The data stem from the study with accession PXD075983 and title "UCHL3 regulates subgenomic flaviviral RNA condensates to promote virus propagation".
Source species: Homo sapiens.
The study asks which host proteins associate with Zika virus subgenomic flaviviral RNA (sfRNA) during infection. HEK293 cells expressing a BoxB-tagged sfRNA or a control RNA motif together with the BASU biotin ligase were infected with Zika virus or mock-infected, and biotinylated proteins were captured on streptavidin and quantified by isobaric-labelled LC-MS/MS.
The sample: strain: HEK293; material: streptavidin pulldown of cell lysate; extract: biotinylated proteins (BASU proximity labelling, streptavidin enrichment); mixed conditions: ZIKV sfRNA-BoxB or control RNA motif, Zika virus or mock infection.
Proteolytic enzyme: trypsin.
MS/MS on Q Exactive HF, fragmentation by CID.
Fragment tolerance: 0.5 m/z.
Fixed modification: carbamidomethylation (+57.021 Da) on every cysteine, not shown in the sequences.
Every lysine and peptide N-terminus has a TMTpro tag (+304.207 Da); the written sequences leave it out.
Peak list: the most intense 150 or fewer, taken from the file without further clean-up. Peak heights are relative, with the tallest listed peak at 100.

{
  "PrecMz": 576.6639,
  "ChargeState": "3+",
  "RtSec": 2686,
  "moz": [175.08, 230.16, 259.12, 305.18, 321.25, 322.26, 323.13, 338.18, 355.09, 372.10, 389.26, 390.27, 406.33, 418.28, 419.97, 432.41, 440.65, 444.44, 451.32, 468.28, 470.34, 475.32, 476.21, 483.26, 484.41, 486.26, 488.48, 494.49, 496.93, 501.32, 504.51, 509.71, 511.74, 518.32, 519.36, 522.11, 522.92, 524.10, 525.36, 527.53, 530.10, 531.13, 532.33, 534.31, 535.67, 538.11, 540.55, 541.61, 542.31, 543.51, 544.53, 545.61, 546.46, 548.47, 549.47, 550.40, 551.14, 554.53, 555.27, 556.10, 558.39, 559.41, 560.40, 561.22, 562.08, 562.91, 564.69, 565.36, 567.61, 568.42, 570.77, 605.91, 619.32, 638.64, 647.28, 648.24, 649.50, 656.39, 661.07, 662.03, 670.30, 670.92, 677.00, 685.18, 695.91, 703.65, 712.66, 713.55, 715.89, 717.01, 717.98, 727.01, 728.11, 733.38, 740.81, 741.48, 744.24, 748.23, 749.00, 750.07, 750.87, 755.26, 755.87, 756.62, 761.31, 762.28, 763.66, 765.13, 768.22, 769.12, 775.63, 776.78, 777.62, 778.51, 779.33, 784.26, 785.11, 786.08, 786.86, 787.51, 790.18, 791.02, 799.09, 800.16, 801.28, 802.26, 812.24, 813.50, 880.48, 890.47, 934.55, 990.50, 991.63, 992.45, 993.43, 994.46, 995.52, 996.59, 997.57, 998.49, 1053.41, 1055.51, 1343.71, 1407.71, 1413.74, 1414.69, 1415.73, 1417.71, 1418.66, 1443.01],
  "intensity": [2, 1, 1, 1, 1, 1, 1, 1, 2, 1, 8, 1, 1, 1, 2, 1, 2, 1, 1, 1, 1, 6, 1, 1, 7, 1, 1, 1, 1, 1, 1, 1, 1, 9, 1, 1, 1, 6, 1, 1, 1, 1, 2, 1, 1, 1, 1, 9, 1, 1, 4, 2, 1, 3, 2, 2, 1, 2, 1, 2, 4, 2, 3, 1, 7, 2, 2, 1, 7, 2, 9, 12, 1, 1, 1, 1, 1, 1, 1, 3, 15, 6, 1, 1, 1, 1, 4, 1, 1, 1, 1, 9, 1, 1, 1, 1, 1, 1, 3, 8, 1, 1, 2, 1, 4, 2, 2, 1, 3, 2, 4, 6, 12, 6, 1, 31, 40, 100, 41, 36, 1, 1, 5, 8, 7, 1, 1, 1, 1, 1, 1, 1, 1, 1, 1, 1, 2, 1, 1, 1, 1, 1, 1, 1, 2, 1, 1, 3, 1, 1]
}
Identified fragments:
389.26 → y3+
390.27 → y3+ 13C
484.41 → b3++
518.32 → y4+
519.36 → y4+ 13C
541.61 → b4++
570.77 → precursor-H2O+++
605.91 → b5++
670.30 → b6++
727.01 → b7++
761.31 → y6+
777.62 → b8++
Matches: {"TKENEELTR": "99%"}
Molecular formula: C61[13C]14H128N16[15N]4O25
Calculated mass: 1726.9711 Da
Mass error: -0.7 ppm
Intensity explained: 17%
Bonds covered: 6 of 8
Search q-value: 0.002
Protein: Transforming acidic coiled-coil-containing protein 3 (TACC3, Q9Y6A5)
Taxon: Homo sapiens
Precursor neutral mass: 1726.970 Da
Residues the ladder does not order: T1-E3